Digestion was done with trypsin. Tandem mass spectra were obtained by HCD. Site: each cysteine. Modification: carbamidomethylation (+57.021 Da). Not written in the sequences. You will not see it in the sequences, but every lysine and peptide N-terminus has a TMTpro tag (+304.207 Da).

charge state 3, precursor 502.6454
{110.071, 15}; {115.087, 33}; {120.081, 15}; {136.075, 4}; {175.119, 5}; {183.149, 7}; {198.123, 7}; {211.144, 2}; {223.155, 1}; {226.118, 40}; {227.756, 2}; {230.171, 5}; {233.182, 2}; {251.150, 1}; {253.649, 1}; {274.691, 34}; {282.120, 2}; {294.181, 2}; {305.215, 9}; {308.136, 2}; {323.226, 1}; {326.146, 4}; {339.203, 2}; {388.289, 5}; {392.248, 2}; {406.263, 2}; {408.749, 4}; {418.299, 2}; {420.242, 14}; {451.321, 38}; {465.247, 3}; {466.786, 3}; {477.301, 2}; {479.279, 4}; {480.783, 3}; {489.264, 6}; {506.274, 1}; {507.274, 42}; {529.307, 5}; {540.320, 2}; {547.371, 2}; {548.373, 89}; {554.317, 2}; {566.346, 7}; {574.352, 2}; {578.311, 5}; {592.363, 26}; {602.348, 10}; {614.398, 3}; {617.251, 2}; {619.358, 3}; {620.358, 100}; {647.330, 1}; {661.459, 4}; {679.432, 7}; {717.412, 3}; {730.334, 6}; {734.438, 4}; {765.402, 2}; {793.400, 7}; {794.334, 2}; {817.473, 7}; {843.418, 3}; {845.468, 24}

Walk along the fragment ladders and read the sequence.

The neutral mass of the precursor (m/z 502.6454, 3+) is 1504.914 Da.

Take water plus a proton (19.018) as the start and read the y series from the C-terminus:
y1 451.321: +432.303 = K(+304.21)
y2 548.373: +97.052 = P
y3 661.459: +113.086 = L/I
From the last y ion up to MH+: 844.46 = a stretch of undetermined residues

Series: b; read from: N-terminus; start: a proton (1.007):
b1 420.242: +419.235 = D with the terminal +304.21
b2 507.274: +87.032 = S
b3 620.358: +113.084 = L/I
b4 717.412: +97.054 = P
b5 845.468: +128.056 = Q
MH+ minus water minus the last b ion: 642.44 = a stretch of undetermined residues

The match is DSLPQLPK (calculated mass 1504.911 Da). The ladders do not distinguish L from I.

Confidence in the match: almost certain
Labelled peaks:
451.32  y1
548.37  y2
274.69  y2(2+)
661.46  y3
420.24  b1
507.27  b2
620.36  b3
717.41  b4
845.47  b5
489.26  b2-H2O
602.35  b3-H2O
392.25  a1
479.28  a2
592.36  a3
817.47  a5
183.15  int LP-CO
198.12  int PQ-CO
211.14  int LP
226.12  int PQ
339.20  int LPQ
305.22  intact tag